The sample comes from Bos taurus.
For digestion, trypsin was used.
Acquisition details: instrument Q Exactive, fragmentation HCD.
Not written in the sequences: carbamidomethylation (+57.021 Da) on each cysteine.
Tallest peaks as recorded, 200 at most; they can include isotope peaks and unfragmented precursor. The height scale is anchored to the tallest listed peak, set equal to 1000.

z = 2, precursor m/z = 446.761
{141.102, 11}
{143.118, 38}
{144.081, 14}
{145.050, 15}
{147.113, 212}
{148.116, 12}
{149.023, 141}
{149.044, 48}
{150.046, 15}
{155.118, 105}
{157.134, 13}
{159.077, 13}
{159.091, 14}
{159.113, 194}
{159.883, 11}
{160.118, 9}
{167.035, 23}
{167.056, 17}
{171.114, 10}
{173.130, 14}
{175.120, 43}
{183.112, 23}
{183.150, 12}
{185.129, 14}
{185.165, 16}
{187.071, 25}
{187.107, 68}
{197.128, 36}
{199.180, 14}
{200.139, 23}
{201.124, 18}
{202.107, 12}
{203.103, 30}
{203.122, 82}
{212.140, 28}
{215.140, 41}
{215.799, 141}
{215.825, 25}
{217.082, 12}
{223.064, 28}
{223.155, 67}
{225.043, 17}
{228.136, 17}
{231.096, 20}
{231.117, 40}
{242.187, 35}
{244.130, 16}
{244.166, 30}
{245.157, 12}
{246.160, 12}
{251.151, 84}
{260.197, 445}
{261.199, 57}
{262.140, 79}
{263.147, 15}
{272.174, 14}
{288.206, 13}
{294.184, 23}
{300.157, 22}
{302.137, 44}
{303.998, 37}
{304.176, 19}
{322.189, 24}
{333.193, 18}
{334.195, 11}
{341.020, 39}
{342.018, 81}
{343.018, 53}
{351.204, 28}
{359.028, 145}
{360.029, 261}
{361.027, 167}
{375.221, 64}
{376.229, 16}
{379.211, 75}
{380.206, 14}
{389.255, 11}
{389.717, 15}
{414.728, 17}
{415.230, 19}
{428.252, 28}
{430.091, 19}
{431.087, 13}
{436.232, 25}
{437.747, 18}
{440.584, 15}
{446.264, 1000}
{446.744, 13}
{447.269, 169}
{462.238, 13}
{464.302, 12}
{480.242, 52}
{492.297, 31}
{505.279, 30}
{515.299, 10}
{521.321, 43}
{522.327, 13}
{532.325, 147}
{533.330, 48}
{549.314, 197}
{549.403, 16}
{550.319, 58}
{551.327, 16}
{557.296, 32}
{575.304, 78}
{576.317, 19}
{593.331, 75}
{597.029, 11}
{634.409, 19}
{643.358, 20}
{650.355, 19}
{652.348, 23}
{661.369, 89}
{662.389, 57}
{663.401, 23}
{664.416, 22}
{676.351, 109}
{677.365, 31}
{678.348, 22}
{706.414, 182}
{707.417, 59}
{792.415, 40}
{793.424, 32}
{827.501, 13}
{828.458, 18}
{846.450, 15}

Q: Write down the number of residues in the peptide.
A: Residues: 8.

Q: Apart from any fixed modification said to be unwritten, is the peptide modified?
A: No reportable modification.

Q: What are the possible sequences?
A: SVILEGFK
Match probability: 99%

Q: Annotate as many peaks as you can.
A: 147.113 = y1 | 159.113 = a2 | 706.414 = y6 | 593.331 = y5 | 187.107 = b2 | 707.417 = y6 isotope | 480.242 = y4 | 351.204 = y3 | 294.184 = y2 | 333.193 = y3-18 | 437.747 = precursor-18^2 | 462.238 = y4-18 | 148.116 = y1 isotope | 160.118 = a2 isotope

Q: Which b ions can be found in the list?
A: b2.

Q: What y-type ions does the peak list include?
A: y1, y2, y3, y4, y5 and y6.

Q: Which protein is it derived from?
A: Structural maintenance of chromosomes protein (SMC2, F1MY41), residues 5 to 12.

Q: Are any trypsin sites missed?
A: Missed sites: 0.